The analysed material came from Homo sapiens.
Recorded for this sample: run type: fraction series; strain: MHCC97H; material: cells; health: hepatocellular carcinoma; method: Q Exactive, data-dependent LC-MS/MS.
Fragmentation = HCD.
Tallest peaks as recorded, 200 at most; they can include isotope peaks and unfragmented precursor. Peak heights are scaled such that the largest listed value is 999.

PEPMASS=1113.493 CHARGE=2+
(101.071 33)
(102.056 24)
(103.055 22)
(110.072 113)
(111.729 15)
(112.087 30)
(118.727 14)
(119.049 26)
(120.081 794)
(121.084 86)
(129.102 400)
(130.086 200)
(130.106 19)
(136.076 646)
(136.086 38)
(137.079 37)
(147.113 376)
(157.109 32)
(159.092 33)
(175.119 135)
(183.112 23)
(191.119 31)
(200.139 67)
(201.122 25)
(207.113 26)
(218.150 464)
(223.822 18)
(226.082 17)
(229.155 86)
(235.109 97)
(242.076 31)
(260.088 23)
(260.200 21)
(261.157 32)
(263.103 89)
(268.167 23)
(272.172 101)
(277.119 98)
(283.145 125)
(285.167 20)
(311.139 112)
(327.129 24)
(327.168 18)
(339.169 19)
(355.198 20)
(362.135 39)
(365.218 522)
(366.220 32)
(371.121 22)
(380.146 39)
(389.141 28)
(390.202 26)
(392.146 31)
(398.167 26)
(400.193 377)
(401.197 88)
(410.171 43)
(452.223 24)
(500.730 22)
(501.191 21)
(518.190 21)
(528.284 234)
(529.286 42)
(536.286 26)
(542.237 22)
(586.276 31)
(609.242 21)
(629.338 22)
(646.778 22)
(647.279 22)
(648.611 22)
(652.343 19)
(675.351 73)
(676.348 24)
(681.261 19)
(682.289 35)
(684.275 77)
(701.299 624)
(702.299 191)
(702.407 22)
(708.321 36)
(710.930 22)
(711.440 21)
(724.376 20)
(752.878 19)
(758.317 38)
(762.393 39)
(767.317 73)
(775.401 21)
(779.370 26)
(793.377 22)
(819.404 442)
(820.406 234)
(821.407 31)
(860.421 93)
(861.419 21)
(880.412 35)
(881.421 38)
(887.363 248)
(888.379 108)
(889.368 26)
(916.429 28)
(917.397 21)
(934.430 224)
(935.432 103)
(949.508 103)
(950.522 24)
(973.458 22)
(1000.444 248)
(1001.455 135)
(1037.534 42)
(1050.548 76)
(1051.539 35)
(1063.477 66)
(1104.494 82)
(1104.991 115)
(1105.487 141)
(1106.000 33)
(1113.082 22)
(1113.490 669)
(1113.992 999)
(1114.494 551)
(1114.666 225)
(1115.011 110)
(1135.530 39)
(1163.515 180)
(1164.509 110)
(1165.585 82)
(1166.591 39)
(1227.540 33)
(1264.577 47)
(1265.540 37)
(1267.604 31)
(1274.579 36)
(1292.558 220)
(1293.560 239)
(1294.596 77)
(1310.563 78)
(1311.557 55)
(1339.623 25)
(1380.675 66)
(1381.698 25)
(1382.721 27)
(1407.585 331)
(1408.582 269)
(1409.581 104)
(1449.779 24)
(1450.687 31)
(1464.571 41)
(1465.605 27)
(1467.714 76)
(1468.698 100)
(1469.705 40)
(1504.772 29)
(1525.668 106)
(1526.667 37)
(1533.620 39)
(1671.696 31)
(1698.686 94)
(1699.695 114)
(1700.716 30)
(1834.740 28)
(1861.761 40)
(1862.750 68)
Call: RQDWDGELYEN(deam)GSFYFAK
Confidence: 0.99
Modifications: deamidation on N11
Formula: C102H136N24O33
Theoretical neutral mass: 2224.9702 Da
Intensity explained: 76%
Bonds covered: 16 of 17
Protein's organism: Homo sapiens
Measured neutral mass: 2224.971 Da
Order taken from the database: R1-Q2
Annotation:
* 101.071 = imm(Q)
* 102.056 = imm(E)
* 112.087 = imm(R-NH3)
* 120.081 = imm(F)
* 121.084 = imm(F) isotope
* 129.102 = y1-H2O
* 130.086 = y1-NH3
* 130.106 = y1-H2O isotope
* 136.076 = imm(Y)
* 137.079 = imm(Y) isotope
* 147.113 = y1
* 159.092 = imm(W)
* 200.139 = y2-H2O
* 201.122 = y2-NH3
* 207.113 = int SF-CO
* 218.150 = y2
* 235.109 = int SF
* 242.076 = int N(deam)GS-H2O
* 260.088 = int N(deam)GS
* 283.145 = int FY-CO
* 285.167 = b2
* 311.139 = int FY
* 365.218 = y3
* 366.220 = y3 isotope
* 400.193 = b3
* 401.197 = b3 isotope
* 528.284 = y4
* 529.286 = y4 isotope
* 586.276 = b4
* 646.778 = b10++
* 647.279 = b10++ isotope
* 675.351 = y5
* 684.275 = b5-NH3
* 701.299 = b5
* 702.299 = b5 isotope
* 758.317 = b6
* 762.393 = y6
* 767.317 = b13-H2O++
* 819.404 = y7
* 820.406 = y7 isotope
* 821.407 = y7 2nd isotope
* 887.363 = b7
* 916.429 = y8-H2O
* 917.397 = y8-NH3
* 934.430 = y8
* 935.432 = y8 isotope
* 1000.444 = b8
* 1001.455 = b8 isotope
* 1063.477 = y9
* 1104.494 = p-H2O++
* 1104.991 = p-H2O++ isotope
* 1105.487 = p-H2O++ 2nd isotope
* 1113.490 = p++
* 1113.992 = p++ isotope
* 1114.494 = p++ 2nd isotope
* 1163.515 = b9
* 1164.509 = b9 isotope
* 1292.558 = b10
* 1293.560 = b10 isotope
* 1339.623 = y11
* 1407.585 = b11
* 1408.582 = b11 isotope
* 1409.581 = b11 2nd isotope
* 1525.668 = y13
* 1526.667 = y13 isotope
* 1533.620 = b13-H2O
* 1698.686 = b14
* 1699.695 = b14 isotope
* 1861.761 = b15
* 1862.750 = b15 isotope